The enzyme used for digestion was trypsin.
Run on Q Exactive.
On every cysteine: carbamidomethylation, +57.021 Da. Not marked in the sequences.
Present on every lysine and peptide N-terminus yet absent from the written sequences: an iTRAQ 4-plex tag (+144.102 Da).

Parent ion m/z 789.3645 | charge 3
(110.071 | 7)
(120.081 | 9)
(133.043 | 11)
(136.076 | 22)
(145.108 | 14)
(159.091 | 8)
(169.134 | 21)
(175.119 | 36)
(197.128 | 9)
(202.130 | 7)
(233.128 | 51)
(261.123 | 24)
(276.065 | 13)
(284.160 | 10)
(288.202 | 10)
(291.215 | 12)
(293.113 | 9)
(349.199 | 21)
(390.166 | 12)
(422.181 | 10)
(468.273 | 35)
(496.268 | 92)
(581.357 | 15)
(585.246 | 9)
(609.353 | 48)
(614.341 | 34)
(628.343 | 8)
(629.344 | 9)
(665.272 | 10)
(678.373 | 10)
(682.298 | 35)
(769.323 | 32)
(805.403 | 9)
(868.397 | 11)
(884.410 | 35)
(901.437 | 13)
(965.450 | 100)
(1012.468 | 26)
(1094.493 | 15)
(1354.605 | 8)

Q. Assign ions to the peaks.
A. 175.119 (y1 +R), 422.181 (y3 +SC), 585.246 (y4 +Y), 682.298 (y5 +P), 769.323 (y6 +S), 868.397 (y7 +V), 965.450 (y8 +P), 1094.493 (y9 +E), 1354.605 (y11 +PY), 202.130 (b1 +G), 349.199 (b2 +F), 496.268 (b3 +F), 609.353 (b4 +I), 884.410 (b6 +CD), 1012.468 (b7 +Q), 665.272 (y5-NH3), 468.273 (a3), 581.357 (a4), 169.134 (internal PV-CO), 197.128 (internal PV), 233.128 (internal PY-CO), 261.123 (internal PY), 276.065 (internal CD), 284.160 (internal PVS), 293.113 (internal YE), 390.166 (internal PYE), 120.081 (imm. F), 133.043 (imm. C(cam)), 136.076 (imm. Y), 145.108 (tag ion)

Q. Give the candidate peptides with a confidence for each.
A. GFFICDQPYEPVSPYSCR (prob. 99%)